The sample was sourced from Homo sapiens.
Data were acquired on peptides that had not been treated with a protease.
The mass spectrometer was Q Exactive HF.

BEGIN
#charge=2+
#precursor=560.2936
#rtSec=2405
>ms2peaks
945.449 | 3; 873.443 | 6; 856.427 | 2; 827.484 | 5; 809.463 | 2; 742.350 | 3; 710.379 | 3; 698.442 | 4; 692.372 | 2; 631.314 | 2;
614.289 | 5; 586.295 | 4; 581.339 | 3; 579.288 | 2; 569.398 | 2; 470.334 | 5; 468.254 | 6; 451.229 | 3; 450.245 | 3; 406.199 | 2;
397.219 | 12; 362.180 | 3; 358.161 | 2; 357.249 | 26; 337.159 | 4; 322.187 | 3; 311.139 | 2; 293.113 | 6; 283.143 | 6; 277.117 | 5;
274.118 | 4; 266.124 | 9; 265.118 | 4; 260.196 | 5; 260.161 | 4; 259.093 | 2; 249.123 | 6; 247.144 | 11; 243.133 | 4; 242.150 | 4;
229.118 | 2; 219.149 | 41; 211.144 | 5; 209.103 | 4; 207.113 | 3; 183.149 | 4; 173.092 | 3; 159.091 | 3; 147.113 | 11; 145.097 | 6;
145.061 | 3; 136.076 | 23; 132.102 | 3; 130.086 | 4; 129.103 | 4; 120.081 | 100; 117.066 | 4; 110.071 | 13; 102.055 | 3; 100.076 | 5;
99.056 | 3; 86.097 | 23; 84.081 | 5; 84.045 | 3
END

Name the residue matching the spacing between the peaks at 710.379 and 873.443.
A gap of 163.064 fits tyrosine (Y), residue mass 163.063.

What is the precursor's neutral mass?
1118.573 Da; that is (m/z − 1.00728) times 2.

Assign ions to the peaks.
{"y1+": 132.102, "y2+": 260.161, "y3+": 397.219, "y4+": 468.254, "y5+": 581.339, "y6+": 710.379, "y7+": 873.443, "b2+": 247.144, "y2-H2O+": 242.150, "y2-NH3+": 243.133, "y4-H2O+": 450.245, "y4-NH3+": 451.229, "y6-H2O+": 692.372, "a2+": 219.149, "int(AH)": 209.103, "int(YE-CO)": 265.118, "int(HQ)": 266.124, "int(FY-CO)": 283.143, "int(YE)": 293.113, "int(FY)": 311.139, "int(LAH)": 322.187, "int(AHQ)": 337.159, "int(YEL)": 406.199, "immonium E-H2O": 84.045, "immonium L/I": 86.097, "immonium E": 102.055, "immonium H": 110.071, "immonium F": 120.081, "immonium Y": 136.076}

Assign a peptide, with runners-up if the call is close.
VFYELAHQL (99%)

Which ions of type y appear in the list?
y1, y2, y3, y4, y5, y6 and y7.